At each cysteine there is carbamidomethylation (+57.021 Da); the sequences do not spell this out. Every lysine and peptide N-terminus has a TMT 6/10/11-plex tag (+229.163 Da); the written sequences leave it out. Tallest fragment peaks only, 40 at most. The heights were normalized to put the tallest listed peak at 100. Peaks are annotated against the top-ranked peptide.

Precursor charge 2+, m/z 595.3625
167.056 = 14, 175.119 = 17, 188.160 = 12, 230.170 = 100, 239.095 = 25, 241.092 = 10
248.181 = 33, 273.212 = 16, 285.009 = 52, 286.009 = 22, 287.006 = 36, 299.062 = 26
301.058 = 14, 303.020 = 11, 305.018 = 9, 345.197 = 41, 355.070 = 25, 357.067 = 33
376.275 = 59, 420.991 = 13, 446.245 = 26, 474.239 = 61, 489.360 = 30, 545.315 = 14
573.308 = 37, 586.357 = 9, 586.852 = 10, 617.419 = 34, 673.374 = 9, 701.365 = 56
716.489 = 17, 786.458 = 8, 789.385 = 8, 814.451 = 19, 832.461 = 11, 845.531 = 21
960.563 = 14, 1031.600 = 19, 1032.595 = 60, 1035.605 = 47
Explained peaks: 376.275 -> y1, 489.360 -> y2, 617.419 -> y4, 716.489 -> y5, 845.531 -> y6, 345.197 -> b1, 474.239 -> b2, 573.308 -> b3, 701.365 -> b5, 814.451 -> b6, 446.245 -> a2, 545.315 -> a3, 673.374 -> a5, 786.458 -> a6, 586.357 -> precursor-H2O²⁺, 586.852 -> precursor-NH3²⁺, 230.170 -> cleaved tag
Assignment: DEVGALK
Estimated confidence: 0.95
Not ruled out: none close
PTMs: only the fixed ones | Calculated monoisotopic mass: 1188.7120 Da | Error: -1.3 ppm | Intensity explained: 51% | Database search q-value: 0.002 | Source protein: Multimerin-2 (MMRN2, Q9H8L6) | Taxon: Homo sapiens | Observed mass: 1188.710 Da | Termini: one end was not made by the enzyme | Order not shown by the fragments: G4-A5

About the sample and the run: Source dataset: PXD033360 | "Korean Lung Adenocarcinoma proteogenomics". The sample under study is from Homo sapiens. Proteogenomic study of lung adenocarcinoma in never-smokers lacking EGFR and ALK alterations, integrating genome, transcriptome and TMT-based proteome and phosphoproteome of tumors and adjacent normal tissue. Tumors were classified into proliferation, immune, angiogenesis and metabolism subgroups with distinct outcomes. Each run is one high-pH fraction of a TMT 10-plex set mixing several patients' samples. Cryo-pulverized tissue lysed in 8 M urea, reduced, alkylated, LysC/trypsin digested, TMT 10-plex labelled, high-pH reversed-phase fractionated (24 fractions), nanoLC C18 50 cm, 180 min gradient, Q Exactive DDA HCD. Recorded for this sample: material: lung tissue; clinical group: never-smoker lung adenocarcinoma without EGFR or ALK alteration; extract: tryptic peptides, high-pH reversed-phase fraction, global proteome; fraction: 5. Digest: trypsin. Spectra from Q Exactive, fragmentation method HCD.